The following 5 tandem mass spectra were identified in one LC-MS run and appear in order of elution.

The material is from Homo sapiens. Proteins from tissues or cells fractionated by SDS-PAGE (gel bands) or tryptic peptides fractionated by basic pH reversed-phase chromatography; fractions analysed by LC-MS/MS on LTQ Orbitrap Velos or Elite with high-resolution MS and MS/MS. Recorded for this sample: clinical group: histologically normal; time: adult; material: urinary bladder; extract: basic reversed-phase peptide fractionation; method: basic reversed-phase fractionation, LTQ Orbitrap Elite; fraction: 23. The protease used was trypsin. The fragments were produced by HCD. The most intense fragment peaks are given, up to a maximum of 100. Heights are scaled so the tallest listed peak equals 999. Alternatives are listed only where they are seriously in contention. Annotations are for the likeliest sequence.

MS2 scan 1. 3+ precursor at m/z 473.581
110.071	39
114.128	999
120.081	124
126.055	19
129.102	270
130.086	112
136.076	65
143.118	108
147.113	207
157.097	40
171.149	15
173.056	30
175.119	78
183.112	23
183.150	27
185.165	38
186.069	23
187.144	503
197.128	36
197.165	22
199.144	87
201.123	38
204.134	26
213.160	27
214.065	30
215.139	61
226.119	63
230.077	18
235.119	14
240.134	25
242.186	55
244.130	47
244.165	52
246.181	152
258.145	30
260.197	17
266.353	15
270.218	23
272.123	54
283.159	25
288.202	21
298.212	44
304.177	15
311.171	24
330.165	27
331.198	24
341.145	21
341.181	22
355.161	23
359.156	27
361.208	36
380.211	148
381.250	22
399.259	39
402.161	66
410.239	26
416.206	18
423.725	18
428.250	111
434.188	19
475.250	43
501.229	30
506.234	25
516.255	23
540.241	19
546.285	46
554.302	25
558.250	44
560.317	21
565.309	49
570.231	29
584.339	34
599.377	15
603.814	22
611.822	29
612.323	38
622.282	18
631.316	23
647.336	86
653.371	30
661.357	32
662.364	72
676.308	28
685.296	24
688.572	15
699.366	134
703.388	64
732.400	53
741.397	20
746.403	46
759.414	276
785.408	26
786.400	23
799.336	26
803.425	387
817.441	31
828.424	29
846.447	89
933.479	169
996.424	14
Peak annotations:
110.071  immonium H
129.102  y1-18
130.086  y1-17
147.113  y1
157.097  y3-18^2
187.144  a2
197.128  b2-18
215.139  b2
226.119  GVS-18 internal
244.130  GVS internal
244.165  y2
272.123  N[+0.9840]GV internal
283.159  y5^2
330.165  b3
331.198  y3
359.156  N[+0.9840]GVS internal
380.211  y7^2
410.239  y4-18
423.725  y8^2
428.250  y4
516.255  PPHPS internal
565.309  y5
662.364  y6
741.397  y7-18
759.414  y7
846.447  y8
933.479  y9
Peptide: TLN[+0.9840]GVSSPPHPSPK
Estimated probability: 99%
Calculated mass: 1417.7201 Da | Measured neutral mass: 1417.721 Da | Order not shown by the fragments: T1-L2, G4-V5

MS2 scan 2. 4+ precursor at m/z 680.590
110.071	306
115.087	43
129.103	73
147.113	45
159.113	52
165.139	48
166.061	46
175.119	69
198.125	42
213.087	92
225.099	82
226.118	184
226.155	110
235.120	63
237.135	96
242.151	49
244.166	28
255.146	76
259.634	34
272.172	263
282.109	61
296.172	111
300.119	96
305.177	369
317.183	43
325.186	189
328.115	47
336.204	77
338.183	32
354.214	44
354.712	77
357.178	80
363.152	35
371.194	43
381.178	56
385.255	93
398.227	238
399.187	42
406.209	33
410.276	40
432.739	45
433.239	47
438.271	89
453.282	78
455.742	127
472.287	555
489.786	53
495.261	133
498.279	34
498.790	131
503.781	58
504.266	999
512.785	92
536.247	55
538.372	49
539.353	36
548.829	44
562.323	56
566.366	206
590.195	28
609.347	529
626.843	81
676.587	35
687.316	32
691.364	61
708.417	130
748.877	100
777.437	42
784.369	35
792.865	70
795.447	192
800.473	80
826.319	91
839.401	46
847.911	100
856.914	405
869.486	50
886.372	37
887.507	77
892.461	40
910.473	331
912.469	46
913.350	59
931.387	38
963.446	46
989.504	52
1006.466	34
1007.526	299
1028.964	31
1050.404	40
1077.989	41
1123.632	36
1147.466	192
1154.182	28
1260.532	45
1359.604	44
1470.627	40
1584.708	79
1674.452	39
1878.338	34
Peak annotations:
110.071  immonium H
175.119  y1
198.125  PQ-28 internal
213.087  DP internal
225.099  HS internal
226.118  PQ internal
226.155  b2
235.120  PH internal
237.135  HV internal
255.146  y2-17
272.172  y2
282.109  PN[+0.9840]S-18 internal
296.172  y5-18^2
300.119  PN[+0.9840]S internal
305.177  y5^2
325.186  PQV internal
328.115  DPN[+0.9840] internal
336.204  b3-18
338.183  HSI internal
354.214  b3
354.712  y6^2
385.255  y3
398.227  y7^2
399.187  PN[+0.9840]SV internal
438.271  PQVL internal
453.282  b4
455.742  y8^2
472.287  y4
495.261  y9-18^2
503.781  b9-18^2
504.266  y9^2
512.785  b9^2
536.247  PN[+0.9840]SVH internal
538.372  a5
562.323  b10^2
566.366  b5
609.347  y5
626.843  b11^2
687.316  PHSHVE internal
691.364  b12^2
708.417  y6
748.877  b13^2
777.437  y7-18
795.447  y7
800.473  b7
847.911  b15-18^2
856.914  b15^2
887.507  b8
892.461  y8-18
910.473  y8
1006.466  b18^2
1007.526  y9
1028.964  y18^2
1123.632  b10
Peptide: KPQVLPHSHVEEDTDPN[+0.9840]SVHSIPR
Estimated probability: 99%
Calculated mass: 2718.3362 Da | Measured neutral mass: 2718.331 Da | Order not shown by the fragments: K1-P2, T14-D15

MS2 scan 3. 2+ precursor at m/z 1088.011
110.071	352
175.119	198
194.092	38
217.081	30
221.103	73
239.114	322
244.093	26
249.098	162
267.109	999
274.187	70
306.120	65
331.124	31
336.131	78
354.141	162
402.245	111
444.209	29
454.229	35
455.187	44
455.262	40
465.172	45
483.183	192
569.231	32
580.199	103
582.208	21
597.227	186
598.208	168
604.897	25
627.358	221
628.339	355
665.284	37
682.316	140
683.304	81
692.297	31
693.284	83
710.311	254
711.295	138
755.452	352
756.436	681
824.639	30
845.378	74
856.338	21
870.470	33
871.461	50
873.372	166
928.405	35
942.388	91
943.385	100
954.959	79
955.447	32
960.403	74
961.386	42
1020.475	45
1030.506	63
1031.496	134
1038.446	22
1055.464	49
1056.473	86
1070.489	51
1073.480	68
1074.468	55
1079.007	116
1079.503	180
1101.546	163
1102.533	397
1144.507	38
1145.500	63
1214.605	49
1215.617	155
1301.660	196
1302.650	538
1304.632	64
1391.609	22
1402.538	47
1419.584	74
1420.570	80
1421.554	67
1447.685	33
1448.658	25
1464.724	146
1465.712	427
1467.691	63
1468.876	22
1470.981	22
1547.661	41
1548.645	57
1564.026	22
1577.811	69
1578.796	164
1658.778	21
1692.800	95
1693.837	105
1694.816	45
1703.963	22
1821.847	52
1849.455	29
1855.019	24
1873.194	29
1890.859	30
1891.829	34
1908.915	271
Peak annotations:
110.071  immonium H
175.119  y1
217.081  ES internal
239.114  a2
244.093  EN internal
249.098  b2-18
267.109  b2
274.187  y2
331.124  SEN internal
336.131  b3-18
354.141  b3
402.245  y3
444.209  SENL internal
454.229  PQ[+0.9840]QV internal
455.187  a4
465.172  b4-18
483.183  b4
569.231  a5
580.199  b5-17
597.227  b5
628.339  y5
682.316  a6
692.297  b6-18
693.284  b6-17
710.311  b6
756.436  y6
845.378  a7
856.338  b7-17
871.461  y7
873.372  b7
942.388  b8-18
943.385  b8-17
954.959  y16^2
960.403  b8
1031.496  y8
1056.473  b9-17
1073.480  b9
1079.007  parent-18^2
1079.503  parent-17^2
1102.533  y9
1215.617  y10
1302.650  y11
1419.584  b12
1447.685  y12-18
1465.712  y12
1578.796  y13
1908.915  y16
Peptide: HESENLYSIAC[+57.0215]DKPQ[+0.9840]QVR
Estimated probability: 95%
Calculated mass: 2174.0062 Da | Measured neutral mass: 2174.007 Da | Order not shown by the fragments: H1-E2, P14-Q15

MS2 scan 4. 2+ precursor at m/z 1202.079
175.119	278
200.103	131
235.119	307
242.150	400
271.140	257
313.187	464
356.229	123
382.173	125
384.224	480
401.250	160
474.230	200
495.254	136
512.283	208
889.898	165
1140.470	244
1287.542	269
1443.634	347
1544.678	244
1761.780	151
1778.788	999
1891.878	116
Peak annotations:
175.119  y1
200.103  QA internal
235.119  PH internal
242.150  b2
271.140  QAA internal
313.187  b3
356.229  a4
384.224  b4
474.230  y4
495.254  b5-17
512.283  b5
889.898  y16^2
1140.470  y10
1287.542  y11
1443.634  y13
1544.678  y14
1761.780  y16-17
1778.788  y16
1891.878  y17
Peptide: LQAAQLPHTGVFGQSFSC[+57.0215]PSDR
Estimated probability: 99%
Calculated mass: 2402.1437 Da | Measured neutral mass: 2402.143 Da | Order not shown by the fragments: L1-Q2, P7-H8, G10-V11, G13-C18, P19-D21

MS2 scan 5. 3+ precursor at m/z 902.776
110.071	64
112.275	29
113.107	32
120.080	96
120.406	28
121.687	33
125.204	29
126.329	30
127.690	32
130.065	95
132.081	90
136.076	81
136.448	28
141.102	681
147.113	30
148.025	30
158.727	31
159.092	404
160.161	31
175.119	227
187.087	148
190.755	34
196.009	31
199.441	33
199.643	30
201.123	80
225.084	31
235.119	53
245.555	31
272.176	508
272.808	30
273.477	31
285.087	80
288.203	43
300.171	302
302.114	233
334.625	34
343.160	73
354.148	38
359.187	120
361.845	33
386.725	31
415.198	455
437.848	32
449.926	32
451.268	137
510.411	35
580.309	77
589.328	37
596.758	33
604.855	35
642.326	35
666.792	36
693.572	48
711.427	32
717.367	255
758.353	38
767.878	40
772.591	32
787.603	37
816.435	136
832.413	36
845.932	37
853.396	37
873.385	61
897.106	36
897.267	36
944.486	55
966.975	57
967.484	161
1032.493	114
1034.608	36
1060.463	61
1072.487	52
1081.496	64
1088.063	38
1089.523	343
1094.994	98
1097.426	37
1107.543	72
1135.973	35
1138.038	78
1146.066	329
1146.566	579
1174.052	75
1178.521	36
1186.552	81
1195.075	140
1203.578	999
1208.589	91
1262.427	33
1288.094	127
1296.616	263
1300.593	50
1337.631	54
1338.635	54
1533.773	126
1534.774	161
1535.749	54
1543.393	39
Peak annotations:
110.071  immonium H
136.076  immonium Y
159.092  immonium W
175.119  y1
272.176  a2
288.203  y2
300.171  b2
302.114  WD internal
343.160  DLN internal
359.187  y5^2
415.198  b3
451.268  y3
580.309  y4
642.326  b5
717.367  y5
816.435  y6
944.486  y7
966.975  y15^2
967.484  y15^2 iso1
1032.493  y16^2
1089.523  y17^2
1146.066  y18^2
1146.566  y18^2 iso1
1195.075  y19-17^2
1203.578  y19^2
1288.094  y20-17^2
1296.616  y20^2
1337.631  y10
1338.635  y10 iso1
1533.773  y12
1534.774  y12 iso1
Peptide: IWDLNMENRPVETYQVHEYLR picked at isotope +1
Estimated probability: 90%
Calculated mass: 2704.3068 Da | Measured neutral mass: 2705.306 Da (M+1 peak) | Order not shown by the fragments: E7-R9, P10-V11, E12-Y14